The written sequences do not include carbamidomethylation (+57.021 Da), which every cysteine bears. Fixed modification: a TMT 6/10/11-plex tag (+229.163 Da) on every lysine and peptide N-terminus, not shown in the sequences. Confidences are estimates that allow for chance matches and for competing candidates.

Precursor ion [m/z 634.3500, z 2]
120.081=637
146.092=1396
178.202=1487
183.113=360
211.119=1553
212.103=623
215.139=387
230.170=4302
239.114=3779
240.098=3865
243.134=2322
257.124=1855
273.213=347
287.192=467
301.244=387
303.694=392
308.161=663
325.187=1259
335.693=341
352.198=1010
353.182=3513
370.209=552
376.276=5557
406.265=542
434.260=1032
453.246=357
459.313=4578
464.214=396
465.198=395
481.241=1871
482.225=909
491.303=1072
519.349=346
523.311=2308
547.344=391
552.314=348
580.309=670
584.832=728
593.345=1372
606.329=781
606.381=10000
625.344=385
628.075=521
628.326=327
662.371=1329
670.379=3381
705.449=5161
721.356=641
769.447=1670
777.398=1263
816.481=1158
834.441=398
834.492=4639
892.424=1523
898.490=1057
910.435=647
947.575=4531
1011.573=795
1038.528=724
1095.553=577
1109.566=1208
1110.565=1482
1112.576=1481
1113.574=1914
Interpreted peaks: 120.081 -> imm F; 230.170 -> whole tag; 287.192 -> b1; 376.276 -> y1; 406.265 -> a2; 434.260 -> b2; 491.303 -> y2; 519.349 -> a3; 547.344 -> b3; 606.329 -> y3; 625.344 -> prec-H2O++; 662.371 -> b4; 721.356 -> y4; 777.398 -> b5; 834.441 -> y5; 892.424 -> b6
Interpretation: GFIDDDK (99%)
Modifications: only the fixed ones | Theoretical neutral mass: 1266.6862 Da | Mass error: -0.6 ppm | Share of listed intensity explained: 20% | Backbone bonds with an ion: 6 of 6 | Protein's organism: Mus musculus | Neutral mass: 1266.685 Da

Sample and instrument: The sample analysed here came from Mus musculus. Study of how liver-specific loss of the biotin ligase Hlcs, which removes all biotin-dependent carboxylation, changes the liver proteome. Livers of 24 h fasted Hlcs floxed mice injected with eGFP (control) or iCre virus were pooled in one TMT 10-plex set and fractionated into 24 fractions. Conditions of this sample: run type: fraction series; material: liver; genotype: Hlcs floxed; time: 24 h fasted; tmt mix: eGFP-injected control and iCre-injected Hlcs liver knockout; fraction: 13. The sample was digested using trypsin. MS2 spectra: HCD, acquired on Orbitrap Fusion Lumos.